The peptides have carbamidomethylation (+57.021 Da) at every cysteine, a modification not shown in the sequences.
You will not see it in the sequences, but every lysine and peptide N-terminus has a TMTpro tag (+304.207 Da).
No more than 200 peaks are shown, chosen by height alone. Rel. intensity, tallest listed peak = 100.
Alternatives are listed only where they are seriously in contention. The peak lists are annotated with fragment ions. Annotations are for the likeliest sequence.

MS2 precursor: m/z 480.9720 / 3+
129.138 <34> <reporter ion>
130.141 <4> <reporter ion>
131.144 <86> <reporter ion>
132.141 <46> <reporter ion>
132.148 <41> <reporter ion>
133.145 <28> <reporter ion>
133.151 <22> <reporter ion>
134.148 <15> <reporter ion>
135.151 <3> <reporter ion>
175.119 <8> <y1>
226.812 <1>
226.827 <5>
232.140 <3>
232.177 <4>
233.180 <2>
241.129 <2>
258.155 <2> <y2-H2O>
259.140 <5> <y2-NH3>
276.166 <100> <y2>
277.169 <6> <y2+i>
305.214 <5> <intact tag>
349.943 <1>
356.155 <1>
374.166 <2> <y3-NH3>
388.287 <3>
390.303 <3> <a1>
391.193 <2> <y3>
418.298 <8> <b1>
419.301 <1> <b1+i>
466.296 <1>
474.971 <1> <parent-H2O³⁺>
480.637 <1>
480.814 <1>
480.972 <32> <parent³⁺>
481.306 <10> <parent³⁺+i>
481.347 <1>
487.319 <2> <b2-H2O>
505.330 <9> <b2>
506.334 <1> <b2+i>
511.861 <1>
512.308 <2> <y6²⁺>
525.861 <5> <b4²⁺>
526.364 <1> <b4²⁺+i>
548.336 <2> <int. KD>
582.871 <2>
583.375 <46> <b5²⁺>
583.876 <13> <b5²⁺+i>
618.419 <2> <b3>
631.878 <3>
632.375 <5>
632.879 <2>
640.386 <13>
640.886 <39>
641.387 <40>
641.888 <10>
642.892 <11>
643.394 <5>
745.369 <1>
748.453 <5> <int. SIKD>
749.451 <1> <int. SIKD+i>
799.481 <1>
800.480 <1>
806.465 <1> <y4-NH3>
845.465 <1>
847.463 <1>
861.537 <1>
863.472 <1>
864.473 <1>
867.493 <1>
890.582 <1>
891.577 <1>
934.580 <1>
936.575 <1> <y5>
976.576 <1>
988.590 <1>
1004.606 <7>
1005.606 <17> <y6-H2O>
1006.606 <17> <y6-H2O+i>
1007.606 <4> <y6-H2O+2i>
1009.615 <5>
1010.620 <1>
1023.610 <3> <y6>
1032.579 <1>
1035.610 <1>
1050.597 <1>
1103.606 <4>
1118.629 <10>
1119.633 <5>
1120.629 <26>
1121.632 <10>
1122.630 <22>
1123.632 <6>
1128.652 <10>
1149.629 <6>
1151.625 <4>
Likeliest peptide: ISIKDTR (very high)
Modifications: only the fixed ones
Molecular formula: C51[13C]14H115N13[15N]4O18
Precursor mass error: -1.1 ppm
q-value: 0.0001
Order not shown by the fragments: none

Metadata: The digesting enzyme was trypsin. These spectra were measured on Orbitrap Fusion Lumos.